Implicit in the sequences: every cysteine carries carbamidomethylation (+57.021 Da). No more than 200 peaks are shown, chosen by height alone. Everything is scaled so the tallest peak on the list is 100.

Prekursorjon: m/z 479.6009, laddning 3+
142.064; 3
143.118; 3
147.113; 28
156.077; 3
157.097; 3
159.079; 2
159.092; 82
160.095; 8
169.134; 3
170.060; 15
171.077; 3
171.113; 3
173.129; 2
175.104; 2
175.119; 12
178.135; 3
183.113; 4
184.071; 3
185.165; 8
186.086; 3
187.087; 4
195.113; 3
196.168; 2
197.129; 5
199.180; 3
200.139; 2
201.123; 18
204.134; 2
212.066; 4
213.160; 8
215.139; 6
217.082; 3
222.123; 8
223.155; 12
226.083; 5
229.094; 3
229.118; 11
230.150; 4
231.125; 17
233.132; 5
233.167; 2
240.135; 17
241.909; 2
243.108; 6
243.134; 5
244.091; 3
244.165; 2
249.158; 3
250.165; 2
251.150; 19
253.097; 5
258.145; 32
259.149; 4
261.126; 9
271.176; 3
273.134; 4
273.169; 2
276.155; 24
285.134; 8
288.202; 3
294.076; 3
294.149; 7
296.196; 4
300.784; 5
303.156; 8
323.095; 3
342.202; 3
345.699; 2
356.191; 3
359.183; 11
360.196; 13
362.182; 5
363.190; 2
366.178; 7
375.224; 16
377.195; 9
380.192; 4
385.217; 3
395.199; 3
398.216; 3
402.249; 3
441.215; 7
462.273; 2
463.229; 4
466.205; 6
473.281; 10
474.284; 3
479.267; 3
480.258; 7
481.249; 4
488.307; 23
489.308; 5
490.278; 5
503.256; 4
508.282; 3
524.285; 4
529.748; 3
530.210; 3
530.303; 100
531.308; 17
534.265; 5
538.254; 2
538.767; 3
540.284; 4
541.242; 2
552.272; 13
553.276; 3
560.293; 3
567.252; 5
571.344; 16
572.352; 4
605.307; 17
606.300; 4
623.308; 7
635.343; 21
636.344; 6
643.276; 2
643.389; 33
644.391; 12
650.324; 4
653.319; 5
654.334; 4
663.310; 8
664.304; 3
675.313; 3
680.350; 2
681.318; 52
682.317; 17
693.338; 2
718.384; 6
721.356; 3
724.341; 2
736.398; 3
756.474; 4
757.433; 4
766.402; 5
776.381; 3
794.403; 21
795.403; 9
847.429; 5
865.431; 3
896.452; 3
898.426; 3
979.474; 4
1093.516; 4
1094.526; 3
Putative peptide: HLETAEILGANIR
Conf.: near certain, 99%
Calculated monoisotopic mass: 1435.7783 Da; Mass error: +1.8 ppm; Intensity explained: 34%; Bonds covered: 10 of 12; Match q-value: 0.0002; From protein: Hydroxyacid-oxoacid transhydrogenase, mitochondrial (Adhfe1, Q4QQW3); Protein's organism: Rattus norvegicus; Measured neutral mass: 1435.781 Da
Marked peaks:
y1 175.12
a2 223.16
int GAN 243.11
b2 251.15
y2-NH3 271.18
y2 288.20
int LGAN 356.19
b3-H2O 362.18
b3 380.19
y3-NH3 385.22
y3 402.25
b4-H2O 463.23
y4 473.28
y4 iso1 474.28
a5 524.29
y5 530.30
y5 iso1 531.31
b5-H2O 534.27
b5 552.27
b5 iso1 553.28
y6 643.39
y6 iso1 644.39
b6-H2O 663.31
b6 681.32
b6 iso1 682.32
y7 756.47
b7 794.40
b7 iso1 795.40
Probable second peptide in the scan: EKHLDLENNWM[Oxidation]LVEK, charge 4, m/z 479.24; its peaks: y1 147.11, b2 258.15, y2 276.16, y3 375.22, y4 488.31, y5 635.34, b6 736.40

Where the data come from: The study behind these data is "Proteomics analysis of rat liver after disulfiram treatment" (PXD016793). The origin of the sample is Rattus norvegicus. Experimental condition: strain: Sprague-Dawley; material: liver; treatment: none (standard diet alone); dose: 0 mg/kg body weight; medium: standard diet; time: 12 weeks. The digest was prepared with trypsin. Instrument: Q Exactive (fragmentation by HCD).